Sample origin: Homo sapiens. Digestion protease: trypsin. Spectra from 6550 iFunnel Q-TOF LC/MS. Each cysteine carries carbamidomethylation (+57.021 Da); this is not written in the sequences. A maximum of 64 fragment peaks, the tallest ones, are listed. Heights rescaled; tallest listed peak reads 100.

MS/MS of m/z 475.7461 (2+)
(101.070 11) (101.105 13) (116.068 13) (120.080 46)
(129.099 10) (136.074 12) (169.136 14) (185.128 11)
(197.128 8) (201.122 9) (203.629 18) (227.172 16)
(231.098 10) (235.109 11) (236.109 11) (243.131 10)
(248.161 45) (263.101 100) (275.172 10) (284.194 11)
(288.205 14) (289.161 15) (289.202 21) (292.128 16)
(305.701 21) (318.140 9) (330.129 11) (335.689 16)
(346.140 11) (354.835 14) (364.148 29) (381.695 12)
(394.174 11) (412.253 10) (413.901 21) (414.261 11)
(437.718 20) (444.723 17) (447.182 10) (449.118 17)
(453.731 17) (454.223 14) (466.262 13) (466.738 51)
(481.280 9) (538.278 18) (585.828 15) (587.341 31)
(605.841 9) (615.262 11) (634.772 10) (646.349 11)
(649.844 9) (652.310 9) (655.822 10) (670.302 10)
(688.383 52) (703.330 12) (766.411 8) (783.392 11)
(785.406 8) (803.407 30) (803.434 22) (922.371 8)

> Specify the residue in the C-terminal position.
K (lysine).

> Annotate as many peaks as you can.
248.16 (y2); 587.34 (y5); 688.38 (y6); 803.41 (y7); 263.10 (b2); 364.15 (b3); 703.33 (b6); 335.69 (y6-H2O^2+); 785.41 (y7-H2O); 346.14 (b3-H2O); 235.11 (a2); 466.74 (prec-H2O^2+); 231.10 (internal ET); 243.13 (internal LE); 120.08 (imm. F)

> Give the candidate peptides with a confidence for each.
FDTPLETK
Assignment confidence: 90%